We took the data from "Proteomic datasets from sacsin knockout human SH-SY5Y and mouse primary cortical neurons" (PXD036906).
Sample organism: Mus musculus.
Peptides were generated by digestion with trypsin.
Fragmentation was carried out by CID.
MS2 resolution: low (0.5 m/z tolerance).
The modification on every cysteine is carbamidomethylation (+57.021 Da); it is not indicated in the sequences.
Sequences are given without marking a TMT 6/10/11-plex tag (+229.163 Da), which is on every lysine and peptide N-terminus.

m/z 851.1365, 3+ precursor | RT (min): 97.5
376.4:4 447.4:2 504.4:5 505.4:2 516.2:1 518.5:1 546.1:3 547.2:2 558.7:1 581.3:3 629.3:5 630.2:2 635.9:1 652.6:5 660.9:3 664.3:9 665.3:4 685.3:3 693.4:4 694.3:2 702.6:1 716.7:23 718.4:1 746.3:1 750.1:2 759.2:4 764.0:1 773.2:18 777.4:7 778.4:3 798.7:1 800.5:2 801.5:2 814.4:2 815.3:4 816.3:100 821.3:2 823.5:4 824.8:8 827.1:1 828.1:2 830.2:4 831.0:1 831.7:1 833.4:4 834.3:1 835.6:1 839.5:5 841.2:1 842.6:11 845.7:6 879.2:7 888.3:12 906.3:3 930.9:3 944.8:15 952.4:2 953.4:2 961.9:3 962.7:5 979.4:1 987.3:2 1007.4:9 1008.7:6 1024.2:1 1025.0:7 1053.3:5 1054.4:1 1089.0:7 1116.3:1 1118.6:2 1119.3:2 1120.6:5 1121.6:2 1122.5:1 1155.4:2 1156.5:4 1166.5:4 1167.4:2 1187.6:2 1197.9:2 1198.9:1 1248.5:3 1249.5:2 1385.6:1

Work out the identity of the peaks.
664.3 (y4) | 777.4 (y5) | 906.3 (y6) | 1007.4 (y7) | 1120.6 (y8) | 1248.5 (y9) | 693.4 (y10^2) | 961.9 (y15^2) | 629.3 (b4) | 1166.5 (b9) | 716.7 (b11^2) | 773.2 (b12^2) | 944.8 (b15^2) | 814.4 (b13-H2O^2) | 888.3 (b14^2 or y6-H2O) | 630.2 (b4 M+1) | 665.3 (y4 M+1) | 778.4 (y5 M+1) | 1121.6 (y8 M+1) | 1167.4 (b9 M+1) | 1249.5 (y9 M+1)

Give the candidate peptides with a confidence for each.
ASQLPPETLHQITELCGAK (99%)